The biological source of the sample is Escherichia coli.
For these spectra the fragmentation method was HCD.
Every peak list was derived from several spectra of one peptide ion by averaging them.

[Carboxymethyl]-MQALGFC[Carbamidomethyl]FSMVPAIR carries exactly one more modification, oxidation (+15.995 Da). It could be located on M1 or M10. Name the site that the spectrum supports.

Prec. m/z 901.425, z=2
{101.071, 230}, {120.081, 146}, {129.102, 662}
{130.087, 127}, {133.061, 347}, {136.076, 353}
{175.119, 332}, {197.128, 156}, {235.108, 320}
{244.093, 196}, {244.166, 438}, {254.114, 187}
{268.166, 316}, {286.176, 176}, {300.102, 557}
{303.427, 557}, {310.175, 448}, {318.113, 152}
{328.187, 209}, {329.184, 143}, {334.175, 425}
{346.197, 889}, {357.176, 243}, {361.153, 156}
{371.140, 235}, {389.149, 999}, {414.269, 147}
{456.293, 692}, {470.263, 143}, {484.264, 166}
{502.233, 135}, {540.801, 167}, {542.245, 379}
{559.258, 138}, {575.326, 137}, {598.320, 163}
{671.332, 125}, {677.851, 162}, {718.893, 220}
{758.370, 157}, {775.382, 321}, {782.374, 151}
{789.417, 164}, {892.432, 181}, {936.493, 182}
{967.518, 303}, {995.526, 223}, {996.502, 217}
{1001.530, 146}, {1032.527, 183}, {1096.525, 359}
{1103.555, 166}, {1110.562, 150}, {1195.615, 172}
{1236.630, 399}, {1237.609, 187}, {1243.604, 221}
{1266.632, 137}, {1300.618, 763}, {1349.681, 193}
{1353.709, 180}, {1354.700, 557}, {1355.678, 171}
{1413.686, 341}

Take b_3 at 389.149, y_9 at 1096.525 and y_11 at 1300.618: this evidence fits M10 and not M1. M10 is the modified position, so the peptide reads [Carboxymethyl]-MQALGFC[Carbamidomethyl]FSM[Oxidation]VPAIR.

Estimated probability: 99%
Ions assigned: y_1 (175.119) | y_4 (456.293) | y_7 (789.417) | y_8 (936.493) | y_9 (1096.525) | y_10 (1243.604) | y_11 (1300.618) | y_12 (1413.686) | b_2 (318.113) | b_3 (389.149) | b_4 (502.233) | b_5 (559.258) | y_9-CH4SO (1032.527) | y_11-CH4SO (1236.630) | b_2-H2O (300.102) | b_3-H2O (371.140) | a_3 (361.153) | prec-H2O^2 (892.432) | internal VPA (268.166) | imm Q (101.071) | imm F (120.081)